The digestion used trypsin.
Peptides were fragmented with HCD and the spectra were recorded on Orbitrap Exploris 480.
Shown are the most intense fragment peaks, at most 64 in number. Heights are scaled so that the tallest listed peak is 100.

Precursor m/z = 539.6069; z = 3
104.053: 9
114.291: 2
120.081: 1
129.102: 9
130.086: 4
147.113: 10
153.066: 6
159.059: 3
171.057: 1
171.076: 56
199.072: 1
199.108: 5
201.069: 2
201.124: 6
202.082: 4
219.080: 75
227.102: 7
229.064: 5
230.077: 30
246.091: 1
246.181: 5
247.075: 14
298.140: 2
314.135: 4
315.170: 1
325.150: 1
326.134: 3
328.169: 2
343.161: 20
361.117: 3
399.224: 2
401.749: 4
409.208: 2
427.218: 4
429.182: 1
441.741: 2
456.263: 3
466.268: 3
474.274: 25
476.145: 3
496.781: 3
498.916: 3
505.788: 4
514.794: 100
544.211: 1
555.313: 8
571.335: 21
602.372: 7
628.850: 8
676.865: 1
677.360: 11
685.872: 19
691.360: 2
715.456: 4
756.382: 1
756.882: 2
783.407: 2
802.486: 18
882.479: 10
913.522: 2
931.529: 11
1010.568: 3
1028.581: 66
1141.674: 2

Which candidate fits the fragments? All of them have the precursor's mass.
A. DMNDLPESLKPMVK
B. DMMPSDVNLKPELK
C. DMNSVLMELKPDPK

Best fit: A
For the b and y ions, the match counts are 18 for A, 3 for B and 5 for C.

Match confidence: 99%
Matched peaks: {"147.113": "y1", "246.181": "y2", "474.274": "y4", "602.372": "y5", "715.456": "y6", "802.486": "y7", "401.749": "y7++", "931.529": "y8", "466.268": "y8++", "1028.581": "y9", "514.794": "y9++", "1141.674": "y10", "571.335": "y10++", "628.850": "y11++", "685.872": "y12++", "247.075": "b2", "361.117": "b3", "476.145": "b4", "129.102": "y1-H2O", "130.086": "y1-NH3", "456.263": "y4-H2O", "913.522": "y8-H2O", "1010.568": "y9-H2O", "505.788": "y9-H2O++", "676.865": "y12-H2O++", "677.360": "y12-NH3++", "229.064": "b2-H2O", "219.080": "a2", "199.108": "internal-PE-CO", "201.124": "internal-SL", "202.082": "internal-ND-CO", "227.102": "internal-PE", "230.077": "internal-ND", "246.091": "internal-MN", "314.135": "internal-PES", "328.169": "internal-PMV", "343.161": "internal-NDL", "427.218": "internal-LPES", "555.313": "internal-PESLK", "104.053": "Imm-M"}